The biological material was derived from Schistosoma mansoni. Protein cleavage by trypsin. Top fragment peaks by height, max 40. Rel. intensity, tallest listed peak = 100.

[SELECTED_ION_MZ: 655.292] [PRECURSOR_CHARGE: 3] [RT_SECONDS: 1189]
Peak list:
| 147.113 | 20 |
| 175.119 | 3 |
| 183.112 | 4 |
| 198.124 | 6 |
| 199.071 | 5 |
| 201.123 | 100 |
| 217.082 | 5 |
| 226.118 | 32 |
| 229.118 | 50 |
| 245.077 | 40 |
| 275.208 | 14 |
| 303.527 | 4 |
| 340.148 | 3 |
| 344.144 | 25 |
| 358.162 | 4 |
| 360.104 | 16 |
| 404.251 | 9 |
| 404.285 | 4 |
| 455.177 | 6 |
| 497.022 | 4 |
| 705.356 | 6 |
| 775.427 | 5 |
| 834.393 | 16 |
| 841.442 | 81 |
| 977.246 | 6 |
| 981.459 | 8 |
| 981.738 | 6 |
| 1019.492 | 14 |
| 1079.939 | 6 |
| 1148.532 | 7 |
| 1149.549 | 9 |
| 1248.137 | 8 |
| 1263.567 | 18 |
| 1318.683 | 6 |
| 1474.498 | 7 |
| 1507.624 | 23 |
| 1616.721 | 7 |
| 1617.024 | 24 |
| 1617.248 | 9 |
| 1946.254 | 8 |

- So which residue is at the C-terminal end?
  The residue is lysine (K).

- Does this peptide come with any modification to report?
  No modifications to list.

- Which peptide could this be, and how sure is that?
  VEDLDEDEEDENKEKK
Match confidence: almost certain
Could also be: none found

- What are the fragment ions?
  147.113 = y(1), 275.208 = y(2), 404.251 = y(3), 775.427 = y(6), 1019.492 = y(8), 1148.532 = y(9), 1263.567 = y(10), 1507.624 = y(12), 229.118 = b(2), 344.144 = b(3), 201.123 = a(2), 217.082 = internal ED-CO, 245.077 = internal ED, 340.148 = internal EDL-H2O, 358.162 = internal EDL, 360.104 = internal DED

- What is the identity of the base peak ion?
  m/z 201.123 corresponds to a(2), i.e. the first 2 residues (VE), charge 1+, minus CO.

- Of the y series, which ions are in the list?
  y1, y2, y3, y6, y8, y9, y10 and y12.

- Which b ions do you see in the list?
  b2 and b3.